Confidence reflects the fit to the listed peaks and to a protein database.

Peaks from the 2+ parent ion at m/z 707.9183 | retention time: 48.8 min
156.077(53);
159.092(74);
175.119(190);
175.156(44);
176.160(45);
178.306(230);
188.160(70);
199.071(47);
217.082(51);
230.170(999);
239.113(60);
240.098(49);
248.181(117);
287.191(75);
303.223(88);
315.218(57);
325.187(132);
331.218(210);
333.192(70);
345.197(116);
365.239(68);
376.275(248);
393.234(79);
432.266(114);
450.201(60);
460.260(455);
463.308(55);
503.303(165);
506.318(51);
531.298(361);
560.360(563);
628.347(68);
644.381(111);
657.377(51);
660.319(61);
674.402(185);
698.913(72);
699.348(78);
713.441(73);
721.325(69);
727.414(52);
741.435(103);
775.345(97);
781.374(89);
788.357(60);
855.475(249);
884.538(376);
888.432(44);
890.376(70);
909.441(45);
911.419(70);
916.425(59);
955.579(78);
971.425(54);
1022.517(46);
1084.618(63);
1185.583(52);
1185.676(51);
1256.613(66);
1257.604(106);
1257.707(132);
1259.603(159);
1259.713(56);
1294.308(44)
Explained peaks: 376.275: y1, 463.308: y2, 560.360: y3, 674.402: y4, 884.538: y6, 955.579: y7, 1084.618: y8, 331.218: b1, 460.260: b2, 531.298: b3, 628.347: b4, 741.435: b5, 855.475: b6, 657.377: y4-NH3, 303.223: a1, 432.266: a2, 503.303: a3, 713.441: a5, 698.913: p-H2O²⁺, 325.187: int. PLN, 230.170: tag ion
First choice: [+229.1629]-TEAPLNPSK[+229.1629]
Probability: 0.99
Theoretical neutral mass: 1413.8233 Da; Intensity explained: 59%; Bond coverage: 8 of 8; From protein: Beta-centractin (Actr1b, Q8R5C5); Position in protein: 111-119; Order taken from the database: none

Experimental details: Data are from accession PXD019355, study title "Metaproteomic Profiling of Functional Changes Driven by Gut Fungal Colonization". Taxon: Mus musculus. The sample: material: jejunal tissue. Proteins were digested with trypsin. The instrument in this experiment was Orbitrap Fusion Lumos; ions were fragmented by HCD.